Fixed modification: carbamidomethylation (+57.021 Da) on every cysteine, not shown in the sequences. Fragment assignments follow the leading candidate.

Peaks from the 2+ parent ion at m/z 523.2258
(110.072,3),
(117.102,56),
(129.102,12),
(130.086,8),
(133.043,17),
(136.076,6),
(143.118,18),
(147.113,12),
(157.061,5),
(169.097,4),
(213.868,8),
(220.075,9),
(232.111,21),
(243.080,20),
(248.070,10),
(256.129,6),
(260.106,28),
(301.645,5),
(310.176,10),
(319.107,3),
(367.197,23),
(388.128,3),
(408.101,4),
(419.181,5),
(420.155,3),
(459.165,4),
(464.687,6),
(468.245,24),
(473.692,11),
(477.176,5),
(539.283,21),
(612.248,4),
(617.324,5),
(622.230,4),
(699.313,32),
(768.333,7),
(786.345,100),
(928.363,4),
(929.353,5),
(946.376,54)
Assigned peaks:
| m/z | ion |
|---|---|
| 147.113 | y1+ |
| 310.176 | y2+ |
| 367.197 | y3+ |
| 468.245 | y4+ |
| 539.283 | y5+ |
| 699.313 | y6+ |
| 786.345 | y7+ |
| 946.376 | y8+ |
| 473.692 | y8++ |
| 260.106 | b2+ |
| 129.102 | y1-H2O+ |
| 130.086 | y1-NH3+ |
| 768.333 | y7-H2O+ |
| 928.363 | y8-H2O+ |
| 929.353 | y8-NH3+ |
| 464.687 | y8-H2O++ |
| 232.111 | a2+ |
| 220.075 | internal-CS-CO |
| 248.070 | internal-CS |
| 319.107 | internal-SCA |
| 408.101 | internal-CSC |
| 420.155 | internal-SCAT |
| 133.043 | Imm-C(cam) |
| 136.076 | Imm-Y |
Leading candidate: VCSCATGYK - 99%
Modifications: only the fixed ones
Formula: C42H68N12O15S2
Mass error: +0.2 ppm
Protein match: Vitamin K-dependent protein C (proc.S, Q7SY86)
Residues: 158-166
Observed mass: 1044.437 Da

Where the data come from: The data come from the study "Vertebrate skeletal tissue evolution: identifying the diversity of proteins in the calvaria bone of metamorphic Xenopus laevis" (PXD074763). This one is from Xenopus laevis. The sample: material: calvaria bone (frontoparietal); time: stage NF60 (metamorphic tadpole). The enzyme used for digestion was trypsin. The instrument was Q Exactive HF-X, and the fragmentation method was HCD.